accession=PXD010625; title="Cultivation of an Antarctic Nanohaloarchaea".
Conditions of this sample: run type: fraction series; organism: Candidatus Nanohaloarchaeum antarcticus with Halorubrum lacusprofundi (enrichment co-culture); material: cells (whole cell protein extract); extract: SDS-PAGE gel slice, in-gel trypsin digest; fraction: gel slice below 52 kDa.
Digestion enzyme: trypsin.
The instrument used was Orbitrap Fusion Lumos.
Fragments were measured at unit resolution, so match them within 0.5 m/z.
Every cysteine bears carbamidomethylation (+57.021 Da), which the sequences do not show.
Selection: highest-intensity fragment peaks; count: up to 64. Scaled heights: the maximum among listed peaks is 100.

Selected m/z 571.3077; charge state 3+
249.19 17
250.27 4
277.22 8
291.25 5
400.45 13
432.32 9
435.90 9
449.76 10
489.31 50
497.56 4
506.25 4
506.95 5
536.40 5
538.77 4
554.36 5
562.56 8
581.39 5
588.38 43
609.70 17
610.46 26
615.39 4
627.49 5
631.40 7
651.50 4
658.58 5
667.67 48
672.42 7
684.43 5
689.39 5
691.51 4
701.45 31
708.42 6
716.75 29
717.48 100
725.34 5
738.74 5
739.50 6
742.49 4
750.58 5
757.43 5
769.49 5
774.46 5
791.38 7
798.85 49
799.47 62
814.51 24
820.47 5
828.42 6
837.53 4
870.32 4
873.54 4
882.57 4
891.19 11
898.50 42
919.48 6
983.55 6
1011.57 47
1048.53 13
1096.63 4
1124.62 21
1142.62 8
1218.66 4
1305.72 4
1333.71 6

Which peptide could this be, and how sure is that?
IRNGENDVLLVGGAER [very high, 99%]

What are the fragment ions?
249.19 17 n/a
250.27 4 n/a
277.22 8 n/a
291.25 5 n/a
400.45 13 b7++
432.32 9 y4
435.90 9 n/a
449.76 10 b8++
489.31 50 y5
497.56 4 n/a
506.25 4 n/a
506.95 5 n/a
536.40 5 n/a
538.77 4 n/a
554.36 5 n/a
562.56 8 n/a
581.39 5 n/a
588.38 43 y6
609.70 17 n/a
610.46 26 n/a
615.39 4 n/a
627.49 5 n/a
631.40 7 n/a
651.50 4 n/a
658.58 5 n/a
667.67 48 n/a
672.42 7 n/a
684.43 5 n/a
689.39 5 n/a
691.51 4 n/a
701.45 31 y7
708.42 6 n/a
716.75 29 n/a
717.48 100 n/a
725.34 5 n/a
738.74 5 n/a
739.50 6 n/a
742.49 4 n/a
750.58 5 n/a
757.43 5 n/a
769.49 5 b15++
774.46 5 n/a
791.38 7 n/a
798.85 49 n/a
799.47 62 b7
814.51 24 y8
820.47 5 n/a
828.42 6 n/a
837.53 4 n/a
870.32 4 n/a
873.54 4 n/a
882.57 4 n/a
891.19 11 n/a
898.50 42 b8
919.48 6 n/a
983.55 6 n/a
1011.57 47 b9
1048.53 13 n/a
1096.63 4 n/a
1124.62 21 b10
1142.62 8 y11
1218.66 4 n/a
1305.72 4 n/a
1333.71 6 n/a

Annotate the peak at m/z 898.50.
m/z 898.50 corresponds to b8, i.e. the first 8 residues (IRNGENDV), charge 1+.

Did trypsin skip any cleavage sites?
1 altogether: after R2.